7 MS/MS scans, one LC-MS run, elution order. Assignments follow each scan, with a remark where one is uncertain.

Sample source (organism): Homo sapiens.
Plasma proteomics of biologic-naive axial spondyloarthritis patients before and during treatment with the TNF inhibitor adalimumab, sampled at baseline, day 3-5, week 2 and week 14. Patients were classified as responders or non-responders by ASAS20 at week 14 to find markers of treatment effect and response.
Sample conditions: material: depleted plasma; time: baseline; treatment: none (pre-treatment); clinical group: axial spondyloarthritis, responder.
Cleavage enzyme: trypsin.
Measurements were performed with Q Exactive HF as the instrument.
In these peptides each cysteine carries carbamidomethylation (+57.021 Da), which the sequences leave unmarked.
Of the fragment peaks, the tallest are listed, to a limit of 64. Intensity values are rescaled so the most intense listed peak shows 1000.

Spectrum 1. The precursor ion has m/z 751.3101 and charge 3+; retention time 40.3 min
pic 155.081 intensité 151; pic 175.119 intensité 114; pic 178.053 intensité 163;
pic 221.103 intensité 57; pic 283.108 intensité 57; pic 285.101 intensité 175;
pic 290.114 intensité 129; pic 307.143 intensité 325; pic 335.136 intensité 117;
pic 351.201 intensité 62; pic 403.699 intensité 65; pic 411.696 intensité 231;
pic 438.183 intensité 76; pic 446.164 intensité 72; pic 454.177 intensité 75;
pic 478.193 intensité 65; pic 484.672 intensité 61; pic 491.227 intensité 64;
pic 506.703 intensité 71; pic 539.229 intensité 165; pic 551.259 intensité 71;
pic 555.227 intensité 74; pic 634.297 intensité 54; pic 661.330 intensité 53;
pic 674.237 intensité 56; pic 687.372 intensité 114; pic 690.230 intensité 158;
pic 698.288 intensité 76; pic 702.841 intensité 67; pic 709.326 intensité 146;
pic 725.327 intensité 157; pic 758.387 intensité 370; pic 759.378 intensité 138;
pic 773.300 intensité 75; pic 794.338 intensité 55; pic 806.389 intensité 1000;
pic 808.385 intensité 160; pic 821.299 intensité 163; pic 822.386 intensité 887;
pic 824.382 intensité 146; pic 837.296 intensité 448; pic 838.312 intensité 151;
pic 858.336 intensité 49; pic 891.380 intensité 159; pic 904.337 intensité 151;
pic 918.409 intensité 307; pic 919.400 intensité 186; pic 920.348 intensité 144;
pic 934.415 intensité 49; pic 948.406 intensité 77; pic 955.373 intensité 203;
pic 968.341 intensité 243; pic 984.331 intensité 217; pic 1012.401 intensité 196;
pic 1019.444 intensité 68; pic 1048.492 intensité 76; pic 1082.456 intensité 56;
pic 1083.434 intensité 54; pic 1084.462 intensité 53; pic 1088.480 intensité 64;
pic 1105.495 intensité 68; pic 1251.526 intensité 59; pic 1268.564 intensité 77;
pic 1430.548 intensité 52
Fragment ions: y2 +CK at 307.143, y3 +M at 438.183, y4 +T at 539.229, y6 +GL at 709.326, y7 +P at 806.389, y7++ at 403.699, y9 +NQ at 1048.492, y10 +G at 1105.495, y11 +Y at 1268.564, b6 at 690.230, b7 +F at 837.296, b8 +M[Oxidation] at 984.331, y2-NH3 at 290.114, y5-H2O at 634.297, y10-NH3 at 1088.480, y11-NH3 at 1251.526, YGN internal at 335.136
Potential peptides:
  M[Dioxidation]HSMNGFM[Oxidation]YGNQPGLTMCK - 0.45
  MHSM[Dioxidation]NGFM[Oxidation]YGNQPGLTMCK - 0.40
Same sequence; the site is what is uncertain.
Protein: Ceruloplasmin (CP, P00450)
Position in protein: 620-638

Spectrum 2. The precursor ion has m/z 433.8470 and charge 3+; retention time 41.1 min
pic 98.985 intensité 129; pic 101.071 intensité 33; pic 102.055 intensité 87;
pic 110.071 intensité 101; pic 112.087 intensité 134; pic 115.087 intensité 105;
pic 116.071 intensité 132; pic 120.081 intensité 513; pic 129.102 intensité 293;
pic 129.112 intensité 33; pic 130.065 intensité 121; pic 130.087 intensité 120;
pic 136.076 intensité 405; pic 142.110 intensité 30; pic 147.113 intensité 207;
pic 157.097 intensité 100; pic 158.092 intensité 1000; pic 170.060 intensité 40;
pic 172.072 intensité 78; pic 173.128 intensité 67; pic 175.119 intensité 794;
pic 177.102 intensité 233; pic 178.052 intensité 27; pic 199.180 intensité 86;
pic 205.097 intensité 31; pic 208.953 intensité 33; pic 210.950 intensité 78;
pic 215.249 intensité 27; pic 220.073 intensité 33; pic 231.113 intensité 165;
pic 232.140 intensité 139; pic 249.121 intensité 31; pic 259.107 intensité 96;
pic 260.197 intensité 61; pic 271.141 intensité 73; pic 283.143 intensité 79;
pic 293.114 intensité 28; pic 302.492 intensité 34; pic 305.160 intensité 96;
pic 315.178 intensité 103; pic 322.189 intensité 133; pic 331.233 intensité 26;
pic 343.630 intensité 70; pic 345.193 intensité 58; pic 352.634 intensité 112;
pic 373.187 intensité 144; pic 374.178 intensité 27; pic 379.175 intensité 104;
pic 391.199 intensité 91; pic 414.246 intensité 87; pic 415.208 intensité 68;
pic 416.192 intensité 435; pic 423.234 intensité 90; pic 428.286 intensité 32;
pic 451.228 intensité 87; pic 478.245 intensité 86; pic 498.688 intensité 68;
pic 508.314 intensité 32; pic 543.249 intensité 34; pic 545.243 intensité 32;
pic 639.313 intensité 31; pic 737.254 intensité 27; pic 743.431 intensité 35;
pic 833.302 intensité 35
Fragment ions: y1 +R at 175.119, y2 +G at 232.140, y3 +M[Oxidation] at 379.175, y4 +V at 478.245, y6++ +SD[Cation:Al] at 352.634, y7 +E at 833.302, y8++ +Y at 498.688, b2 +VG at 157.097, y1-NH3 at 158.092, y3-CH4SO at 315.178, y4-CH4SO at 414.246, y4-NH3++ at 231.113, y6-H2O++ at 343.630, a2 at 129.102, GF-CO internal at 177.102, GF internal at 205.097, YE internal at 293.114, immonium E at 102.055, immonium R-NH3 at 112.087, immonium F at 120.081, immonium R at 129.112, immonium Y at 136.076
Potential peptides:
  VGFYESDVM[Oxidation]GR and an aluminium ion in place of three protons (+23.958 Da), position not fixed by the fragments - 0.90
Protein: Alpha-2-macroglobulin (A2M, P01023)
Position in protein: 705-715

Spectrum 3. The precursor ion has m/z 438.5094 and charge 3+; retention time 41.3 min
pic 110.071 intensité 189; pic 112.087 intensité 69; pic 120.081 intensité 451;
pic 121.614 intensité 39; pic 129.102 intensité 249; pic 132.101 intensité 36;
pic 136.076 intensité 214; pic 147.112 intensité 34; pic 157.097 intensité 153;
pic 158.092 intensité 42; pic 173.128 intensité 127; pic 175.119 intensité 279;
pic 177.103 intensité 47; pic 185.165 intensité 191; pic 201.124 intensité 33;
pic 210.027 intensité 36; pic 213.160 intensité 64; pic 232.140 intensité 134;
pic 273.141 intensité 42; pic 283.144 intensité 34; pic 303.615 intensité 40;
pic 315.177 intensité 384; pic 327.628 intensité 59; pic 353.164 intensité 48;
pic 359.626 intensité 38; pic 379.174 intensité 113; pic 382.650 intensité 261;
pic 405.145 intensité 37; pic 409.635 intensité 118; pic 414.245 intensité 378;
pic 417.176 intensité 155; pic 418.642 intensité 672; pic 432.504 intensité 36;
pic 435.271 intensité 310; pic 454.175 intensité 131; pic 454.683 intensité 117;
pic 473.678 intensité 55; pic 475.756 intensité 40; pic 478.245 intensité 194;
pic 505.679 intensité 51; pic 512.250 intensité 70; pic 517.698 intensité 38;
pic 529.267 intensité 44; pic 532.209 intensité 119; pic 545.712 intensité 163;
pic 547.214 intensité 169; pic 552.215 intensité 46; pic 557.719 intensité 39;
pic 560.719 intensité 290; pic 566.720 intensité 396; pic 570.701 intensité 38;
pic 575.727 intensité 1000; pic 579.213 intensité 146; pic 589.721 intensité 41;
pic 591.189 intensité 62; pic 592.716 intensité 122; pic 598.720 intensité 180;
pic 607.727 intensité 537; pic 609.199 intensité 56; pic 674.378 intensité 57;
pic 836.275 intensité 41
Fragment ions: y1 +R at 175.119, y2 +G at 232.140, y3 +M[Oxidation] at 379.174, y4 +V at 478.245, y6++ +SD[Cation:Ca] at 359.626, y8++ +YE at 505.679, y9++ +F at 579.213, y10++ +G at 607.727, b2 +VG at 157.097, b7 at 836.275, y1-NH3 at 158.092, y3-CH4SO at 315.177, y4-CH4SO at 414.245, y6-CH4SO++ at 327.628, y8-CH4SO++ at 473.678, y9-CH4SO++ at 547.214, y9-NH3++ at 570.701, y10-CH4SO++ at 575.727, y10-H2O++ at 598.720, a2 at 129.102, p-CH4SO+++ at 417.176, p-H2O+++ at 432.504, immonium R-NH3 at 112.087, immonium F at 120.081, immonium Y at 136.076
Potential peptides:
  VGFYESDVM[Oxidation]GR + a calcium ion in place of two protons (+37.947 Da) (site open) - 0.90
Protein: Alpha-2-macroglobulin (A2M, P01023)
Position in protein: 705-715

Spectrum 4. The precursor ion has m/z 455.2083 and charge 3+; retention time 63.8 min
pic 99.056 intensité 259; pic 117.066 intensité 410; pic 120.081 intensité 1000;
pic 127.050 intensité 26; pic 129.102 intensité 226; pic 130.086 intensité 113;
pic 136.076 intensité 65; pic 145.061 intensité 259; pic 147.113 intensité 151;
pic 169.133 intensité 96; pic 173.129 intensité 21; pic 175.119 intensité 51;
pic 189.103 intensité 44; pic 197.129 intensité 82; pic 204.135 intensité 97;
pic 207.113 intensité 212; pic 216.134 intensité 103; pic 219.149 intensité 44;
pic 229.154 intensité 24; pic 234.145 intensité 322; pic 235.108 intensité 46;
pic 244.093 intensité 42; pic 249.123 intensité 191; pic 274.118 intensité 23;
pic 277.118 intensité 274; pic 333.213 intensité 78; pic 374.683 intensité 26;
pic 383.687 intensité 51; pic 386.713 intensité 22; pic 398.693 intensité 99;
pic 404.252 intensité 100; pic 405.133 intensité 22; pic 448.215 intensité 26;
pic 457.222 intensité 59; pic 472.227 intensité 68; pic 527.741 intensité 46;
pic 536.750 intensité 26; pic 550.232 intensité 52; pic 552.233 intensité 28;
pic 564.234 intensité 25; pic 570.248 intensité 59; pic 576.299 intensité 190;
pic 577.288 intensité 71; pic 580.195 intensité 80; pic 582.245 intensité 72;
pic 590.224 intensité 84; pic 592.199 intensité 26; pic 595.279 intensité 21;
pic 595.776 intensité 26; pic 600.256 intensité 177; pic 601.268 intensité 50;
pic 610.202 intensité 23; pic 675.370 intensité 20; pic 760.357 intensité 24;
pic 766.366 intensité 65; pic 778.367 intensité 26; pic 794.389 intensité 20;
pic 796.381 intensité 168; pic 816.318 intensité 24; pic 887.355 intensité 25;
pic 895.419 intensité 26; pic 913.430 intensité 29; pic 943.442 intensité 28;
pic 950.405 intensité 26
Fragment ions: y1 +K at 147.113, y2 +S at 234.145, y3 +V at 333.213, y4 +A at 404.252, y6 +GD[Cation:Al] at 600.256, y8 +PV at 796.381, y8++ at 398.693, y9 +F at 943.442, y9++ at 472.227, y10++ +E at 536.750, b2 +GS at 145.061, y1-H2O at 129.102, y1-NH3 at 130.086, y2-H2O at 216.134, y6-H2O at 582.245, y8-H2O at 778.367, y10-H2O++ at 527.741, b2-H2O at 127.050, b3-H2O at 274.118, b5-H2O at 550.232, a2 at 117.066, PV-CO internal at 169.133, PV internal at 197.129, SF-CO internal at 207.113, SF internal at 235.108, FE-CO internal at 249.123, FE internal at 277.118, immonium F at 120.081
Potential peptides:
  GSFEFPVGDAVSK, carrying an aluminium ion in place of three protons (+23.958 Da) at an undetermined site - 0.90

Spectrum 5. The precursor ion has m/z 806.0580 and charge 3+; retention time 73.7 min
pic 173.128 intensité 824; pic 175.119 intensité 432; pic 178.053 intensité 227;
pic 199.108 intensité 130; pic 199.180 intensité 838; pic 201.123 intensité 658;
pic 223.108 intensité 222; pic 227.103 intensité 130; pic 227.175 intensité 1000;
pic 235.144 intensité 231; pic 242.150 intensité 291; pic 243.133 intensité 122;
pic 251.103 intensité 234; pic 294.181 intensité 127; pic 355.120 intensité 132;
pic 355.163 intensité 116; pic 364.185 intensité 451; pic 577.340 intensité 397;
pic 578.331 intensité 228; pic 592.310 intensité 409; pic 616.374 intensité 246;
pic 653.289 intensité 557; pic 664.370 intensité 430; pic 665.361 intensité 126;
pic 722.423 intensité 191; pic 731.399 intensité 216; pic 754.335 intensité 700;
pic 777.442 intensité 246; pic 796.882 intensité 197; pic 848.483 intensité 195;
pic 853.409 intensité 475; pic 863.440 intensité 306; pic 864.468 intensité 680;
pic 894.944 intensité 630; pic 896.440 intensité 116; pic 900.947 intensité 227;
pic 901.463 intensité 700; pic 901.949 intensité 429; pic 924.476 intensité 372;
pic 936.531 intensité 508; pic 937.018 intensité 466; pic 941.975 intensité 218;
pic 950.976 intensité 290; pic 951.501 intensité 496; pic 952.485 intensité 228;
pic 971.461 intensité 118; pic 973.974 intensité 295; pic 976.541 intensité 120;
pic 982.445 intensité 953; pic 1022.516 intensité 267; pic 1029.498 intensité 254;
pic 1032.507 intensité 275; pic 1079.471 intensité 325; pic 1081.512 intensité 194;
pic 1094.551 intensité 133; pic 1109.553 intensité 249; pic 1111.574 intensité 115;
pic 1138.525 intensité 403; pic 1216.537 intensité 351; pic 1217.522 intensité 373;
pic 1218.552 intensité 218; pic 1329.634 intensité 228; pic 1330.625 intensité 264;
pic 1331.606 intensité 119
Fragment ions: y1 +R at 175.119, y5 at 653.289, y6 +T at 754.335, y7 +V at 853.409, y8 +E at 982.445, y9 +V at 1081.512, y10 +G at 1138.525, b7 at 722.423, b9 +SD at 924.476, b6-NH3 at 592.310, PEQ internal at 355.163
Potential peptides:
  QGPVNLLSDPEQGVEVTGQ[Deamidated]YER - 0.85
Backbone bonds with an ion: 9 of 21
Protein: Inter-alpha-trypsin inhibitor heavy chain H4 (ITIH4, Q14624)
Position in protein: 754-775

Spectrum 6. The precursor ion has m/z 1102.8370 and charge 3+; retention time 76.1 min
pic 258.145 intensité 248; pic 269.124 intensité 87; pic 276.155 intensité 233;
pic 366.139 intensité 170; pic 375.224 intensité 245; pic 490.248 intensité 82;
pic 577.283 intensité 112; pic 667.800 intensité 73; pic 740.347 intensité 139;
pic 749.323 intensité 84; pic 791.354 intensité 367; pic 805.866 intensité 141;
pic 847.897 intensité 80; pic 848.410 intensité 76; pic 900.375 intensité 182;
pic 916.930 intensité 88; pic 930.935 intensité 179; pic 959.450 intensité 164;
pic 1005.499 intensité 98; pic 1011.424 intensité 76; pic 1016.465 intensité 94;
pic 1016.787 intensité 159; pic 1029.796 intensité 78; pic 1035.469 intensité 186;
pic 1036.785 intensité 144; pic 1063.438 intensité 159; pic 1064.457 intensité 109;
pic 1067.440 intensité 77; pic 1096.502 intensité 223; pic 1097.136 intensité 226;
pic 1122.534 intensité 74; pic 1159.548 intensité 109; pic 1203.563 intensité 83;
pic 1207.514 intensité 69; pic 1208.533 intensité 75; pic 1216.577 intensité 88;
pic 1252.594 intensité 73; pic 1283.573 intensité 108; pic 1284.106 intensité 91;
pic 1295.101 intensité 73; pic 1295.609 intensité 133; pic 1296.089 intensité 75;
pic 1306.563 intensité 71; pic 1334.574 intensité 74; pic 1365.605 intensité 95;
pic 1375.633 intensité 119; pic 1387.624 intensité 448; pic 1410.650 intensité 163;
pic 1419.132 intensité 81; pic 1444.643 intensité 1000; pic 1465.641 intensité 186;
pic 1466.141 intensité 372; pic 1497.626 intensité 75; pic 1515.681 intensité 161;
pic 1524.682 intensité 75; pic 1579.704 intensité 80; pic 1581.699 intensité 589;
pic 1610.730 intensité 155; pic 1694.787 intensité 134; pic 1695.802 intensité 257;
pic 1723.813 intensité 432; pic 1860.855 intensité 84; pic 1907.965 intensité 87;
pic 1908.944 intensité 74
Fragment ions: no ion series assigned
Potential peptides: not identified

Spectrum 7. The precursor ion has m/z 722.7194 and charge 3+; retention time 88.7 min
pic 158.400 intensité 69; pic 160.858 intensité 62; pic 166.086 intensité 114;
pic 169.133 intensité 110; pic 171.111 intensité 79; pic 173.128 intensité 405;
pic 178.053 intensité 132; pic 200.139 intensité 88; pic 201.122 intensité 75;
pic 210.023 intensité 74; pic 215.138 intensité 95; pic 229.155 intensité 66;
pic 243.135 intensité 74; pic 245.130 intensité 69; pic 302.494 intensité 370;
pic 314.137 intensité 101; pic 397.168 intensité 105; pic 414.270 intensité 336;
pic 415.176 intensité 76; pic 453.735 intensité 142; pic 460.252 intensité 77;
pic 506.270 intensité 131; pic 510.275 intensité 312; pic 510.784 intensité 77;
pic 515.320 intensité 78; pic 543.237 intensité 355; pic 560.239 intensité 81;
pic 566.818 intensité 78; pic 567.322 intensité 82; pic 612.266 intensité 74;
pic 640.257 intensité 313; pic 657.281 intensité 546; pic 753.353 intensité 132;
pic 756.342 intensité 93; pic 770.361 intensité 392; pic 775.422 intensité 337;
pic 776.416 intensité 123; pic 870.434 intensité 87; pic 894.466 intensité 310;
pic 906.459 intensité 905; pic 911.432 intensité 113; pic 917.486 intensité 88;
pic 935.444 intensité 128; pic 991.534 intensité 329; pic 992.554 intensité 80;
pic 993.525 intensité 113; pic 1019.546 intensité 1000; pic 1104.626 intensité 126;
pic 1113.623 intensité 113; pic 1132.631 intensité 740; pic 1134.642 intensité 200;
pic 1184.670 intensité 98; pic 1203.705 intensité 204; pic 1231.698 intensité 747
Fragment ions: y1 +F at 166.086, y8 at 935.444, b6 at 775.422, b7 +M at 906.459, b7++ at 453.735, b8 +I at 1019.546, b8++ at 510.275, b9 +I at 1132.631, b9++ at 566.818, b10 +V at 1231.698, a10 at 1203.705, PTDTQ internal at 543.237, PTDTQN internal at 657.281, b9++ iso1 at 567.322
Potential peptides:
  FNRPFLMIIVPTDTQNIF - 0.90
Backbone bonds with an ion: 6 of 17
Protein: Alpha-1-antichymotrypsin (SERPINA3, P01011)
Position in protein: 395-412